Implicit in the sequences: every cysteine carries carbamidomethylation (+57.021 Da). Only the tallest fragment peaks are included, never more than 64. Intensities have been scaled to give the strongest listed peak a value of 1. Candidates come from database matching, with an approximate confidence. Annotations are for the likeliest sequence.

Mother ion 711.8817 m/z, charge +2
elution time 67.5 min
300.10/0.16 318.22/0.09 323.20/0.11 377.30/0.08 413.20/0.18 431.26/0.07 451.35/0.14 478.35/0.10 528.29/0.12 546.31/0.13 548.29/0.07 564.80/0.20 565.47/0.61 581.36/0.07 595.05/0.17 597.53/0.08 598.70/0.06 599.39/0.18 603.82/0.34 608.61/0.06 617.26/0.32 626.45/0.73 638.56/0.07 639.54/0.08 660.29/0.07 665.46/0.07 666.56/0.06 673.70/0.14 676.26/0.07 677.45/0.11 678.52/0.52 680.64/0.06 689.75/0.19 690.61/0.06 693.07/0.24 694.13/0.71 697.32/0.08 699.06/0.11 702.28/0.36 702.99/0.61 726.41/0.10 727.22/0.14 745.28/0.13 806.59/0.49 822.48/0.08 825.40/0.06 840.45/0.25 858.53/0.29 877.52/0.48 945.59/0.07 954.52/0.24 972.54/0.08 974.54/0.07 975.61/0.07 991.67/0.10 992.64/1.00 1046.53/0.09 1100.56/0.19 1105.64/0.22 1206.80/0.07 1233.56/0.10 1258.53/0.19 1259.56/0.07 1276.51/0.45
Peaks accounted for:
323.20,y3
451.35,y4
565.47,y5
678.52,y6
806.59,y7
877.52,y8
992.64,y9
1105.64,y10
1206.80,y11
603.82,y11²⁺
318.22,b3
431.26,b4
546.31,b5
617.26,b6
745.28,b7
858.53,b8
972.54,b9
1100.56,b10
974.54,y9-H2O
975.61,y9-NH3
595.05,y11-H2O²⁺
300.10,b3-H2O
413.20,b4-H2O
528.29,b5-H2O
599.39,b6-H2O
840.45,b8-H2O
954.52,b9-H2O
702.99,prec-H2O²⁺
Putative peptide: SETIDAQINQGLK(+6.02)
Chance of being right: 0.99
PTMs: a heavy SILAC label on K13; Chemical formula: C53[13C]6H101N17O23; Precursor mass error: +2.2 ppm; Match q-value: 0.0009; Protein match: Uncharacterized protein YOL098C (YOL098C, Q12496); Position in protein: 623-635

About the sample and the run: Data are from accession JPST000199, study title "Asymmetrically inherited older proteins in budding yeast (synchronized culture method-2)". The material is from Saccharomyces cerevisiae. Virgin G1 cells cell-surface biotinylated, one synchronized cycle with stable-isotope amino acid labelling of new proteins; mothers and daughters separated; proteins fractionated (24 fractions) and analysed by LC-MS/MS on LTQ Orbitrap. Sample conditions: run type: fraction series; material: daughter cells; time: one synchronized cell cycle from virgin G1 cells; fraction: 3. The proteins underwent trypsin digestion. Acquisition instrument: LTQ Orbitrap. Fragment m/z values are accurate only to about 0.5.